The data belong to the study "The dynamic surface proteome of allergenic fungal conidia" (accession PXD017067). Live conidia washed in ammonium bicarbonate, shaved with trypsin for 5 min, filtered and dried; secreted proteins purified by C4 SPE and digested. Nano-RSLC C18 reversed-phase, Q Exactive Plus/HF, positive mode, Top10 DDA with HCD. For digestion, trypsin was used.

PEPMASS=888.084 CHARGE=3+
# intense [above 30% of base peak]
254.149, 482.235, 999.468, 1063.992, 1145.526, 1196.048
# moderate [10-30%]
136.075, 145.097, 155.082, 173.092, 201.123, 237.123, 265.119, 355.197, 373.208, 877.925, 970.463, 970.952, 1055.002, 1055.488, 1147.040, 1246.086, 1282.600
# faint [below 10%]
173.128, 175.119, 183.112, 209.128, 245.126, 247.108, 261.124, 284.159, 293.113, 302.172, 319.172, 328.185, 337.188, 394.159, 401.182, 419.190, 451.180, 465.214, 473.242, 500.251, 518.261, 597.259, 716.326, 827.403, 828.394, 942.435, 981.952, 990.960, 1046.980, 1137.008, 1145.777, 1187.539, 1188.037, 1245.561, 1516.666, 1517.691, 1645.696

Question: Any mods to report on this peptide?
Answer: Modifications to report: none.

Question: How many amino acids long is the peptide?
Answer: Residues: 24.

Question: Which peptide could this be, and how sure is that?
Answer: ATVTYEGGETSQRPSQPYIDYGSR
Confidence: confident

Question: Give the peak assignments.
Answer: 175.119 = y1 +R | 319.172 = y3 +GS | 482.235 = y4 +Y | 597.259 = y5 +D | 970.463 = y8 +PYI | 1282.600 = y11 +PSQ | 827.403 = y14++ +SQR | 877.925 = y15++ +T | 942.435 = y16++ +E | 970.952 = y17++ +G | 999.468 = y18++ +G | 1063.992 = y19++ +E | 1145.526 = y20++ +Y | 1196.048 = y21++ +T | 173.092 = b2 +AT | 373.208 = b4 +VT | 245.126 = y2-NH3 | 465.214 = y4-NH3 | 990.960 = y18-NH3++ | 1055.488 = y19-NH3++ | 1137.008 = y20-NH3++ | 1187.539 = y21-NH3++ | 155.082 = b2-H2O | 254.149 = b3-H2O | 355.197 = b4-H2O | 518.261 = b5-H2O | 145.097 = a2 | 173.128 = internal TV-CO | 183.112 = internal TV-H2O | 201.123 = internal TV | 237.123 = internal TY-CO | 247.108 = internal TY-H2O | 261.124 = internal PY | 265.119 = internal TY | 284.159 = internal TVT-H2O | 293.113 = internal YE | 302.172 = internal TVT | 394.159 = internal TYE | 451.180 = internal TYEG | 473.242 = internal TSQR | 136.075 = Imm-Y | 1188.037 = y21-NH3++ iso1

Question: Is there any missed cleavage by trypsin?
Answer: No site was missed.